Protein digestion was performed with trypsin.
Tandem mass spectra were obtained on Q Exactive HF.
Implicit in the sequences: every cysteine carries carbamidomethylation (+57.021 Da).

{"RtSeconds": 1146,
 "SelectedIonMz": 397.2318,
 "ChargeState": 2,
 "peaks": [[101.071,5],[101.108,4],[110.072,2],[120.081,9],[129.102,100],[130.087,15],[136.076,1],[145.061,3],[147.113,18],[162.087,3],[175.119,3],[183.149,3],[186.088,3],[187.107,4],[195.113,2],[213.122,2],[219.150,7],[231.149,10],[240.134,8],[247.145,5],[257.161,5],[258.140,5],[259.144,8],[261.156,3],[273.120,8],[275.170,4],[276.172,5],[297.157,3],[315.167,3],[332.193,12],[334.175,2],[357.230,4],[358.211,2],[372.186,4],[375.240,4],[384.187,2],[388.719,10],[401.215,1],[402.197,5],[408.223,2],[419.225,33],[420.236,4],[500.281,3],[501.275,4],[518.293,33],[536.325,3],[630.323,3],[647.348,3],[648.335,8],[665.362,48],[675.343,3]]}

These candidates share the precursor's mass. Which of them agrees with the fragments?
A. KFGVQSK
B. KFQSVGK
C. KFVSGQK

Choose C, KFVSGQK.

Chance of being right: 99%
Fragment assignments:
m/z 129.102: y1-H2O
m/z 665.362: y6
m/z 419.225: y4
m/z 518.293: y5
m/z 147.113: y1
m/z 130.087: y1-NH3
m/z 332.193: y3
m/z 388.719: prec-NH3 2+
m/z 120.081: Imm-F
m/z 259.144: b2-NH3
m/z 648.335: y6-NH3
m/z 273.120: int SGQ
m/z 219.150: int FV-CO
m/z 247.145: int FV
m/z 101.071: Imm-Q
m/z 276.172: b2
m/z 402.197: y4-NH3
m/z 257.161: y2-H2O
m/z 372.186: int VSGQ
m/z 375.240: b3
m/z 275.170: y2
m/z 357.230: b3-H2O
m/z 101.108: a1
m/z 187.107: int VS
m/z 315.167: y3-NH3
m/z 647.348: b6
m/z 145.061: int SG
m/z 186.088: int GQ
m/z 500.281: y5-H2O
m/z 630.323: b6-NH3
m/z 358.211: b3-NH3
m/z 334.175: int FVS
m/z 401.215: y4-H2O